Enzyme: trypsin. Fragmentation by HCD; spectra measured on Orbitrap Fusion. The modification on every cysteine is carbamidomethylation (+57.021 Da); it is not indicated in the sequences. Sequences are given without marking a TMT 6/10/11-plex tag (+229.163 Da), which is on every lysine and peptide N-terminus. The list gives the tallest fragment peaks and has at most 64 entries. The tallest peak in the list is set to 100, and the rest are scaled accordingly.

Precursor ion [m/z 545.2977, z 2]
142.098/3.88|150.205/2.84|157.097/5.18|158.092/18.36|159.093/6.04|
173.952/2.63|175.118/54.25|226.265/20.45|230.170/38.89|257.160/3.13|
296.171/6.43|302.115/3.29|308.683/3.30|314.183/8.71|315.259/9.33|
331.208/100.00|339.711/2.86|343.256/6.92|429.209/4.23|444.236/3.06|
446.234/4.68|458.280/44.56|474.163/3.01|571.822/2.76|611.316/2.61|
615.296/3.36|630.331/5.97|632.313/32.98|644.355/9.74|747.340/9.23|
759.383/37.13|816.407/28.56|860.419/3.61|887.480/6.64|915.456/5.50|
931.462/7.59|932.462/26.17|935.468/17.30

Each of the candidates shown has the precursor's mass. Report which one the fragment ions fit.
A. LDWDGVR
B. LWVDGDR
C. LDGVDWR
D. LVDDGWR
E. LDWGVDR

Option A.

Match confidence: 99%
Peak labels:
mz,ion
157.097,int. GV
158.092,y1-NH3
159.093,imm W
175.118,y1
230.170,intact tag
257.160,y2-NH3
302.115,int. DW
314.183,y3-NH3
315.259,a1
331.208,y3
343.256,b1
429.209,y4-NH3
446.234,y4
458.280,b2
474.163,int. DWDG
632.313,y5
644.355,b3
747.340,y6
759.383,b4
816.407,b5